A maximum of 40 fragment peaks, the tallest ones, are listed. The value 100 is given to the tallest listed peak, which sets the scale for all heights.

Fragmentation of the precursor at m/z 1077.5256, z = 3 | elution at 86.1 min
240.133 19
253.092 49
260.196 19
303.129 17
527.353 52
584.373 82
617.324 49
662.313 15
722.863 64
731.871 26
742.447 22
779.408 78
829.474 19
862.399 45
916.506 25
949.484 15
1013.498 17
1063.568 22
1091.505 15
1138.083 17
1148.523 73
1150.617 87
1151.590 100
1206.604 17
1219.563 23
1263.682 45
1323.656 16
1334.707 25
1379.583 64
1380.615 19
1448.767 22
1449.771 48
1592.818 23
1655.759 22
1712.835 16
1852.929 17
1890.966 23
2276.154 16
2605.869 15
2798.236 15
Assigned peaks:
m/z 662.313: y6
m/z 862.399: y8
m/z 1091.505: y10
m/z 1148.523: y11
m/z 1219.563: y12
m/z 1379.583: y13
m/z 1655.759: y15
m/z 253.092: b2
m/z 731.871: b13^2+
m/z 722.863: b13-18^2+
m/z 779.408: b14-18^2+
Rank 1: DHLGDNRTELPLTLYLC[+57.0215]AGTQAESAQSNR
Match probability: 0.90
PTMs: carbamidomethylation on C17; Formula: C134H216N42O49S; Precursor error: +3.9 ppm; Precursor neutral mass: 3229.555 Da

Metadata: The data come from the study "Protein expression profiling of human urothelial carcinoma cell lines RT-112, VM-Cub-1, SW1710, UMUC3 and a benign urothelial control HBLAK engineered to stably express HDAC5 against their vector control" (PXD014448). Sample: Homo sapiens. The study examines how stable lentiviral overexpression of HDAC5 changes the proteome of four urothelial carcinoma cell lines (RT112, VM-Cub-1, SW1710, UM-UC-3), each compared with its vector-only control. A benign immortalized urothelial cell line (HBLAK) with vector only was included as a non-cancerous reference. Conditions of this sample: strain: RT-112; material: cultured cells; genotype: HDAC5 overexpression (lentiviral); health: urothelial carcinoma; medium: DMEM GlutaMAX with 10% fetal calf serum. Proteins were proteolysed with trypsin. Peptides were fragmented with HCD and the spectra were recorded on Q Exactive.